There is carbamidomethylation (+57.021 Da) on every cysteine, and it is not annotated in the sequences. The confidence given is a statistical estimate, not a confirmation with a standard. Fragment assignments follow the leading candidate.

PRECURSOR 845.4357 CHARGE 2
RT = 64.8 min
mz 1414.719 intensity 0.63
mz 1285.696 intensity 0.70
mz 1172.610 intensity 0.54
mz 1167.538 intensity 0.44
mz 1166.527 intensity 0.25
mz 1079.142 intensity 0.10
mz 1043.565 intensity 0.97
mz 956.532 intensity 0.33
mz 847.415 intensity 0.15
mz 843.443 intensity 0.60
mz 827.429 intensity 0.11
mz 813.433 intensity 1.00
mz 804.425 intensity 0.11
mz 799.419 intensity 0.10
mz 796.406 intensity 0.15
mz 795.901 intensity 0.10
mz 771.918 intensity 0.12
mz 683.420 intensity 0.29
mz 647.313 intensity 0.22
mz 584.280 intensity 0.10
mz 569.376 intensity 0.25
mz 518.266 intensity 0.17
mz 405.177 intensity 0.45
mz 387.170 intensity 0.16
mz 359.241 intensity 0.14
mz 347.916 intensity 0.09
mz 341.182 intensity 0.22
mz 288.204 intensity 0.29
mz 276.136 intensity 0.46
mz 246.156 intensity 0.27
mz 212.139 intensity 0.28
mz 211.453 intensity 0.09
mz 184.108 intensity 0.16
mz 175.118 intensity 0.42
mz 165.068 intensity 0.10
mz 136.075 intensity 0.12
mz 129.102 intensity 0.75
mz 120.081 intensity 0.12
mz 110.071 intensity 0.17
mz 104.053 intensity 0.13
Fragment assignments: 104.053 = immonium M | 175.118 = y1 | 212.139 = b2-CH4SO | 246.156 = y2 | 276.136 = b2 | 341.182 = b3-CH4SO | 359.241 = y3 | 387.170 = b3-H2O | 405.177 = b3 | 518.266 = b4 | 569.376 = y5 | 647.313 = b5 | 683.420 = y6 | 771.918 = y13^2+ | 813.433 = parent-CH4SO^2+ | 843.443 = y7 | 847.415 = b7 | 956.532 = y8 | 1043.565 = y9 | 1172.610 = y10 | 1285.696 = y11 | 1414.719 = y12
Possible peptides:
1. M(+15.99)KELESICNPIIAR | near certain
Modified residues: oxidation on M1; Elemental formula: C71H124N20O23S2; Calculated mass: 1688.8590 Da; Mass error: -1.3 ppm; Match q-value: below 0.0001; Precursor neutral mass: 1688.857 Da

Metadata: Derived from Marchantia polymorpha. Sample conditions: run type: fraction series; material: thallus with rhizoids; pooled conditions: Tak-1, Tak-2, Mpfer-1, Mpmri-1; extract: strong cation exchange fractionation; fraction: SCX fraction 8. The protease used was trypsin. How were the spectra acquired? On Q Exactive Plus, using HCD.